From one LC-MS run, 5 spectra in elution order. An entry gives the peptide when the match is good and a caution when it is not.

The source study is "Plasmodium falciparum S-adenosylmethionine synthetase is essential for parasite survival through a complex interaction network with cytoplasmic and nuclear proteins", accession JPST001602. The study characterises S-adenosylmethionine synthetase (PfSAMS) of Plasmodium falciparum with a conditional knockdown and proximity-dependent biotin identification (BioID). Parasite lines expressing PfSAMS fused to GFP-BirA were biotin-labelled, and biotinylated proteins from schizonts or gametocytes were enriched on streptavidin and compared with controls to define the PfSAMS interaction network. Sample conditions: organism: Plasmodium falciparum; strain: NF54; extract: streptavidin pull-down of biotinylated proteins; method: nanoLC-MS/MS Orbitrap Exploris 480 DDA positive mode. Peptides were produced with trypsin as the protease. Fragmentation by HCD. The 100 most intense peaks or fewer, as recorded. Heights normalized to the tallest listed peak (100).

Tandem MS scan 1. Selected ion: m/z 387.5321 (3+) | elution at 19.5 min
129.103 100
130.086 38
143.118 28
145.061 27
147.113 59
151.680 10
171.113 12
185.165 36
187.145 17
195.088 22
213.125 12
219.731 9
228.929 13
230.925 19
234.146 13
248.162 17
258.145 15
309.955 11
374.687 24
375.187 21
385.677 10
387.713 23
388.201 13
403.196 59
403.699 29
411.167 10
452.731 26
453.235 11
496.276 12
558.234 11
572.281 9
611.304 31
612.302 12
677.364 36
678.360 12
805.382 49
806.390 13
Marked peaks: nothing assigned
Peptide: no peptide assigned
Precursor neutral mass: 1159.574 Da

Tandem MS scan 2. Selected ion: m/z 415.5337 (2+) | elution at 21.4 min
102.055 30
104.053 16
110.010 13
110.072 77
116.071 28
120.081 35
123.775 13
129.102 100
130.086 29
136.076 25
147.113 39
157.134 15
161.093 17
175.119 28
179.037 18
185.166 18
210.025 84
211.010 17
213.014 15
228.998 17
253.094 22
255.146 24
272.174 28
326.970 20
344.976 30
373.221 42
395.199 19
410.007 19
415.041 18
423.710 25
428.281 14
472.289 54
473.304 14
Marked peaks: nothing assigned
Peptide: unassigned
Precursor neutral mass: 829.053 Da

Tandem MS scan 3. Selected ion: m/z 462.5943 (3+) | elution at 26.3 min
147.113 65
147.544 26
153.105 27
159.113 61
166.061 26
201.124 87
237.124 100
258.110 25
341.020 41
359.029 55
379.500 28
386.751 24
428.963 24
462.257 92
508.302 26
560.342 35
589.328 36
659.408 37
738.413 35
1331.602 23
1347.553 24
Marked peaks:
147.113 y1
560.342 y5
659.408 y6
386.751 y7++
258.110 b3
Peptide: AADIGADLVGKVEK
Est. probability: 90%
Mods: none | Precursor neutral mass: 1384.761 Da

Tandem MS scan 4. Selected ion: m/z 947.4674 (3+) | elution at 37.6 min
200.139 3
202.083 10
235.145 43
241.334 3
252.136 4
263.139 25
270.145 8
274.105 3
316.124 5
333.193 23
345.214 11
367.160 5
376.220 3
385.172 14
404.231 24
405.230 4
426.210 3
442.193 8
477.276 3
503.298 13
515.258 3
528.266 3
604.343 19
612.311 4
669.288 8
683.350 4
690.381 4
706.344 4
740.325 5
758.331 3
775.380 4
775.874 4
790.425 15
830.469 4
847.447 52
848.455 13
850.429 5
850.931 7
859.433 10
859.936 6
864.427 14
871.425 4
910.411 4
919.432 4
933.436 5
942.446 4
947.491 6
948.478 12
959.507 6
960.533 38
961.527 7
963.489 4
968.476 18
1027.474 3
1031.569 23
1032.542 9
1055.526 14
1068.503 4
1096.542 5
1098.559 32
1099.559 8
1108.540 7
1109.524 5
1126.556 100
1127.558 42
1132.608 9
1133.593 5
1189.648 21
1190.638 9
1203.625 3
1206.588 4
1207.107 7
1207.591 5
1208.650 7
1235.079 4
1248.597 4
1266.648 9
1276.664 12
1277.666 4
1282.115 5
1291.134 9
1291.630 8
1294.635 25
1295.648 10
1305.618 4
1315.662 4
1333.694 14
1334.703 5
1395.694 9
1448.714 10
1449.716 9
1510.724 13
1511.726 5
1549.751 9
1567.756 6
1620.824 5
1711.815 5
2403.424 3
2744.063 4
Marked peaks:
345.214 y3
830.469 y8
959.507 y9
1203.625 y11
1206.588 y22++
202.083 b2
316.124 b3
1248.597 b23++
Peptide: NSNIGFNAQEGKYVDMIESGIIDPTK
Est. probability: 60%
Precursor neutral mass: 2839.380 Da

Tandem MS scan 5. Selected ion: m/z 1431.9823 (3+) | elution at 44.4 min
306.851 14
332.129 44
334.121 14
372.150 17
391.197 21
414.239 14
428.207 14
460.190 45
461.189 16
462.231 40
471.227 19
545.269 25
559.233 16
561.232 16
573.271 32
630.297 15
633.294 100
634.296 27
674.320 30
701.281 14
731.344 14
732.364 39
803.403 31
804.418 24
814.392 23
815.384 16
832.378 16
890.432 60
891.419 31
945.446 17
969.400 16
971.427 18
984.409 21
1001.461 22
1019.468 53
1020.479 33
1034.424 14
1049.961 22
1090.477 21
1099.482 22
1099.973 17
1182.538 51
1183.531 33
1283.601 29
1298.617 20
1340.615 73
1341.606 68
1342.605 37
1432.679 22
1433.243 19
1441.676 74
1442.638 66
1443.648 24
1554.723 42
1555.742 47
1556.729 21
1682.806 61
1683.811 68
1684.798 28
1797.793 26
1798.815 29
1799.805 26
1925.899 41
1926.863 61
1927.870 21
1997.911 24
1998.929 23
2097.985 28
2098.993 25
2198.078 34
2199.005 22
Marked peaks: nothing assigned
Peptide: no reliable match
Precursor neutral mass: 4292.925 Da